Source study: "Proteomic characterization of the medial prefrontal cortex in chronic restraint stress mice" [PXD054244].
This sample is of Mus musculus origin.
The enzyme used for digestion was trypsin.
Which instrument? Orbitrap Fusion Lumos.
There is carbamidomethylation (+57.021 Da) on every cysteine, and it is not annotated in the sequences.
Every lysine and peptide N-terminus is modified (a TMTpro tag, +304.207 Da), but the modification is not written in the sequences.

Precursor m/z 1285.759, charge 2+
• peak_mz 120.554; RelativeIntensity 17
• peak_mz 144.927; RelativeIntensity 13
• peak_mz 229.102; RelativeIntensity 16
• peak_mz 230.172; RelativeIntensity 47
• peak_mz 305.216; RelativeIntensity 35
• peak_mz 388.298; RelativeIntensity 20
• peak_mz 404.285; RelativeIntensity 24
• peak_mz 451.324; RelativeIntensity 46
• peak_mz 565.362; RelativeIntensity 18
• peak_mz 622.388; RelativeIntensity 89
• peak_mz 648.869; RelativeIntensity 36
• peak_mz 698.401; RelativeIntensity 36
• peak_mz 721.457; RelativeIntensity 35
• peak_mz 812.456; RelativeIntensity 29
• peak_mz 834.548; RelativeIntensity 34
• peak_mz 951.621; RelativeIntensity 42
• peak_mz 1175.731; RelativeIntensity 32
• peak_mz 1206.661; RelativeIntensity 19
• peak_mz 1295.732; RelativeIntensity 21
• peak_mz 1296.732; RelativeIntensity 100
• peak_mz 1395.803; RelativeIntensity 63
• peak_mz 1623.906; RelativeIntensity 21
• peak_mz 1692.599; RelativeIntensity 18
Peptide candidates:
1. VKDTEDVPMILVGNK, probability 0.99
PTMs: only the fixed ones
Calculated monoisotopic mass: 2569.4971 Da
Explained intensity: 77%
Backbone bonds with an ion: 10 of 14
Observed mass: 2569.503 Da
Peaks accounted for: 1296.73: b_6, 622.39: y_3, 1395.80: b_7, 451.32: y_1, 951.62: b_3, 698.40: b_7++, 305.22: intact tag, 721.46: y_4, 834.55: y_5, 1175.73: y_8, 812.46: b_9++, 404.29: b_1, 1623.91: b_9, 565.36: y_2, 229.10: int PM